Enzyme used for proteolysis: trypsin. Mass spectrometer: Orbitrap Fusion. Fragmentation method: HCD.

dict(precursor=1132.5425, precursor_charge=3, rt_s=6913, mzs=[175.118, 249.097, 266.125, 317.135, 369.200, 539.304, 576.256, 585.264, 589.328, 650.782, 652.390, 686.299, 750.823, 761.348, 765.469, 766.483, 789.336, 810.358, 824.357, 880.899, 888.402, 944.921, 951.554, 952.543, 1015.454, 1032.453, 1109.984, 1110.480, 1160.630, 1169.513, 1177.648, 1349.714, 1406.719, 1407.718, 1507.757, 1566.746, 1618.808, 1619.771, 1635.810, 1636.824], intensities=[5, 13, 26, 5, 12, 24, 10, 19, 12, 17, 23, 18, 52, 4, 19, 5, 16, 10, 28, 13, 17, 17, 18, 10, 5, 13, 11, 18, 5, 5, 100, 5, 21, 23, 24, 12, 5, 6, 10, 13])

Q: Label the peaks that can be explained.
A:
y1 +R	175.118
y2 +H(cam)	369.200
y4 +GL	539.304
y5 +L	652.390
y6 +L	765.469
y7 +W	951.554
y9 +PE	1177.648
y9++	589.328
y12 +GGD	1406.719
y13 +T	1507.757
y14 +Q	1635.810
b2 +HQ	266.125
b6	789.336
b7 +V	888.402
b9 +GS	1032.453
b10 +H	1169.513
b10++	585.264
b11++ +M	650.782
b12++ +A	686.299
b13++ +E	750.823
b14++ +F	824.357
b15++ +L	880.899
b16++ +Q	944.921
b20++	1109.984
y9-NH3	1160.630
y14-NH3	1618.808
b2-NH3	249.097
b10-H2O++	576.256
b18-NH3++	1015.454
b20++ isotope	1110.480
y12 isotope	1407.718
y14 isotope	1636.824

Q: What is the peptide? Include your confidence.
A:
* HQC(cam)SYLVGSHMAEFLQTGGDPEWLLGLH(cam)R | 90%

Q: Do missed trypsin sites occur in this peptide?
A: None present.

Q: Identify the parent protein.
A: Sestrin-2 (SESN2, P58004), residues 123 to 151.

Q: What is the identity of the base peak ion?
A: The ion y9 gives the peak at m/z 1177.648; it corresponds to the last 9 residues (PEWLLGLHR), charge 1+.